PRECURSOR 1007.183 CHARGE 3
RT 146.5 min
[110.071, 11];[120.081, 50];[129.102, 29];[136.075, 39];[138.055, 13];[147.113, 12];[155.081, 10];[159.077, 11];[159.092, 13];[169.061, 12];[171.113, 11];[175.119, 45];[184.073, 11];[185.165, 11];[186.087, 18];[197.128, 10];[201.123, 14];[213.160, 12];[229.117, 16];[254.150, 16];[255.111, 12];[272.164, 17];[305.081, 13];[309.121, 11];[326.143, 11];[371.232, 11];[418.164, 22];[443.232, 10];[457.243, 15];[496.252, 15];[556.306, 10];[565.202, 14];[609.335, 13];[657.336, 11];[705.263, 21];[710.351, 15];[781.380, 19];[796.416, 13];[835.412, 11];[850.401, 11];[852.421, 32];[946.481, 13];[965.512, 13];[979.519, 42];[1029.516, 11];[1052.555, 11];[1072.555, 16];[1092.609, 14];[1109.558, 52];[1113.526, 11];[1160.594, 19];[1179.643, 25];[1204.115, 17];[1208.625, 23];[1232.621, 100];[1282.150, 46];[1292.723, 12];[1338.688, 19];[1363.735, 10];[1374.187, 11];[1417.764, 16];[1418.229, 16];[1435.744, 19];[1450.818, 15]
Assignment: GQSALVGSSYISALEVGGLVGSIAAGYLSDR + a sodium ion in place of a proton (+21.982 Da) (site open)
Confidence: 90%
Lower-ranked matches: nothing close
Peak assignments:
1232.621: y25 2+
1109.558: y11
1282.150: y26 2+
175.119: y1
136.075: immonium Y
852.421: y8
1208.625: y12
1435.744: y15
1160.594: y23 2+
1338.688: y27 2+
781.380: y7
186.087: b2
1204.115: y24 2+
1417.764: y15-H2O
457.243: b5
710.351: y6
201.123: int(IS)
965.512: y9
169.061: b2-NH3
213.160: int(LV)
255.111: b3-H2O
1052.555: y10
326.143: b4-H2O
171.113: int(GL)
185.165: int(LV-CO)
159.077: int(SA)
371.232: int(SALV)
556.306: b6

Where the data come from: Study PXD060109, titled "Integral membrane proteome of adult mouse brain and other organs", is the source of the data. The sample material stems from Mus musculus. The sample: genotype: wild type; material: skeletal muscle; extract: integral membrane fraction (carbonate-extracted); time: adult. Cleaved with trypsin.